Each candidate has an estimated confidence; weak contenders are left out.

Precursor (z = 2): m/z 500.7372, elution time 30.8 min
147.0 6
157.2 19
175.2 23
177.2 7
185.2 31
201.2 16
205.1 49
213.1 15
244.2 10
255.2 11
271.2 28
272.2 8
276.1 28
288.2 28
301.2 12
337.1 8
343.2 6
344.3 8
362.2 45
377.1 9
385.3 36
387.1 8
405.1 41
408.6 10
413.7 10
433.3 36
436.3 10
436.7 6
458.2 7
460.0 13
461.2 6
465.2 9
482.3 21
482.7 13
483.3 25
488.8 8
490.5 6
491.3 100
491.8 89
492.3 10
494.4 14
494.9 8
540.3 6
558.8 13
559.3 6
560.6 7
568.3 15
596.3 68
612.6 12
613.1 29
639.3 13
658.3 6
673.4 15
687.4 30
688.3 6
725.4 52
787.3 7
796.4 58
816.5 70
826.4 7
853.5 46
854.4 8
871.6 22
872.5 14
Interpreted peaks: {"y1 +K": 147.0, "y3 +SQ": 362.2, "y4 +A": 433.3, "y5 +Y": 596.3, "y6 +E": 725.4, "y7 +A": 796.4, "y8 +G": 853.5, "b2 +FG": 205.1, "b3 +A": 276.1, "b4 +E": 405.1, "b5 +Y": 568.3, "b6 +A": 639.3, "b4-H2O": 387.1, "a2": 177.2, "a5": 540.3, "a8": 826.4, "precursor-H2O 2+": 491.8}
Top candidate: FGAEYASQK
Confidence: 99%
Modified residues: none
Theoretical neutral mass: 999.4662 Da
Mass error: -6.3 ppm
Intensity explained: 42%
Cleavages seen: 7 of 8
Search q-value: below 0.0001
Protein match: Kinesin motor domain-containing protein (AB1Y20_009661, A0AB34K2N5)
Location: 102-110

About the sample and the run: Species sampled: Prymnesium parvum. The sample: strain: 12B1; material: lyophilized cell pellet; extract: tryptic peptides (urea/SDS lysate). The digest was prepared with trypsin. Data were collected with CID fragmentation on Orbitrap Fusion. Low-resolution MS/MS; allow 0.5 m/z on fragment masses.